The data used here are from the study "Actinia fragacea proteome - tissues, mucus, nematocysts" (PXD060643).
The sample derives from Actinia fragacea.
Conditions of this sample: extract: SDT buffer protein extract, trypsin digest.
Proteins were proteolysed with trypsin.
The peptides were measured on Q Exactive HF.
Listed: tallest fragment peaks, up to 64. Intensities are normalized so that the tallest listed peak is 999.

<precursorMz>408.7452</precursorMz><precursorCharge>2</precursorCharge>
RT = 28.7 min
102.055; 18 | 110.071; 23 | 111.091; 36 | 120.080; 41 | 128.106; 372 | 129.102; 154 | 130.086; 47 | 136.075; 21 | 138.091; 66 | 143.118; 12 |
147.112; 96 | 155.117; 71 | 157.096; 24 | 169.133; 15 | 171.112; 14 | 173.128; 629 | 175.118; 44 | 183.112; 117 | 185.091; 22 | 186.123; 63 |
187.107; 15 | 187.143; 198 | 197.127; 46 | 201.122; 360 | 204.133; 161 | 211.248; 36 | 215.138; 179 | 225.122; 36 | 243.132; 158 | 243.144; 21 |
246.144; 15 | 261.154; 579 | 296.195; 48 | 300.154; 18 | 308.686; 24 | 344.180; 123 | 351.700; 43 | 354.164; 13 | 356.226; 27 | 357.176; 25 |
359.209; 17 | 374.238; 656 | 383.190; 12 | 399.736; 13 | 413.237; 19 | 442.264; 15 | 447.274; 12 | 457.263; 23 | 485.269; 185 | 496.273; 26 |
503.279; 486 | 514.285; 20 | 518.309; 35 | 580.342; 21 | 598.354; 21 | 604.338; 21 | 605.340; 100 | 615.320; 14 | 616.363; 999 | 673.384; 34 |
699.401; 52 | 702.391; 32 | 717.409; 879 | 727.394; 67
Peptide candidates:
  VTLELGGK - confident, 98%
PTMs: none | Formula: C36H65N9O12 | Calculated mass: 815.4753 Da | Mass error: +0.7 ppm | Intensity explained: 84% | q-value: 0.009 | Neutral mass: 815.476 Da
Peak identities: 102.055 (imm. E) | 129.102 (y1-18) | 130.086 (y1-17) | 143.118 (internal LG-28) | 147.112 (y1) | 171.112 (internal LG) | 173.128 (a2) | 183.112 (b2-18) | 186.123 (y2-18) | 187.107 (y2-17) | 187.143 (internal TL-28) | 197.127 (internal TL-18) | 201.122 (b2) | 204.133 (y2) | 215.138 (internal TL) | 225.122 (internal LE-18) | 243.132 (internal LE) | 243.144 (y3-18) | 261.154 (y3) | 296.195 (b3-18) | 300.154 (internal ELG) | 308.686 (y6^2+) | 344.180 (internal TLE) | 356.226 (y4-18) | 357.176 (internal ELGG) | 359.209 (y7^2+) | 374.238 (y4) | 399.736 (precursor-18^2+) | 413.237 (internal LELG) | 457.263 (internal TLEL) | 485.269 (y5-18) | 503.279 (y5) | 598.354 (y6-18) | 616.363 (y6) | 699.401 (y7-18) | 717.409 (y7)